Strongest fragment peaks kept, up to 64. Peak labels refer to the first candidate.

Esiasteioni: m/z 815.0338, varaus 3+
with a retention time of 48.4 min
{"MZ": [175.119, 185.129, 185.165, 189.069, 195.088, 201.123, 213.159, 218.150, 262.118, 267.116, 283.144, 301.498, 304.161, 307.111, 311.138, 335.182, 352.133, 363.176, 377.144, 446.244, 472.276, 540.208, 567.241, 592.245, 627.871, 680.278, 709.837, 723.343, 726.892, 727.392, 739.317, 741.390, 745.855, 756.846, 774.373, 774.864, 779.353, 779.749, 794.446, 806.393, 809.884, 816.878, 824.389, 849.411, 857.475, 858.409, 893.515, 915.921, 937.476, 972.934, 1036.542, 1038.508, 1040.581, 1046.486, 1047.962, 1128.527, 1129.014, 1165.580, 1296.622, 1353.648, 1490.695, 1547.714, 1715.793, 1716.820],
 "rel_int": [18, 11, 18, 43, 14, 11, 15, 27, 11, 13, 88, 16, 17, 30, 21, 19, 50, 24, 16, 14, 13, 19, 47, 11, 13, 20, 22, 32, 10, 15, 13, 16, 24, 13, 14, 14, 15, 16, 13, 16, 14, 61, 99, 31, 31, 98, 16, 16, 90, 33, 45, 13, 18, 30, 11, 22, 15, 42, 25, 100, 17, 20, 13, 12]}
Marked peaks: internal VI-CO (185.165), b2 (189.069), internal GH (195.088), internal VI (213.159), internal FN (262.118), internal YF-CO (283.144), internal YF (311.138), b3 (352.133), internal PAGH (363.176), internal FND (377.144), internal YFND (540.208), y6 (567.241), y7 (723.343), y14^2 (745.855), y15^2 (774.373), y16^2 (809.884), y8 (824.389), y17-H2O^2 (849.411), y17^2 (858.409), y18^2 (915.921), y9 (937.476), y19^2 (972.934), y10 (1036.542), y20^2 (1046.486), y11 (1165.580), y12 (1296.622), y13 (1353.648), y14 (1490.695), y15 (1547.714), y17 (1715.793)
Candidate sequences: {"GMYFNDPAGHGMEVITRPYGSSG": "80%", "GMYFNDPAGHGMEVITRPYGSGS": "10%"}
Neutral mass: 2442.080 Da

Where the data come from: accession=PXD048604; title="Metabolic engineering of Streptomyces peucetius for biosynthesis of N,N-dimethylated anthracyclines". Species sampled: Streptomyces peucetius subsp. caesius. The protein sample was treated with trypsin for digestion. The spectra come from Q Exactive HF, and fragmentation was by HCD.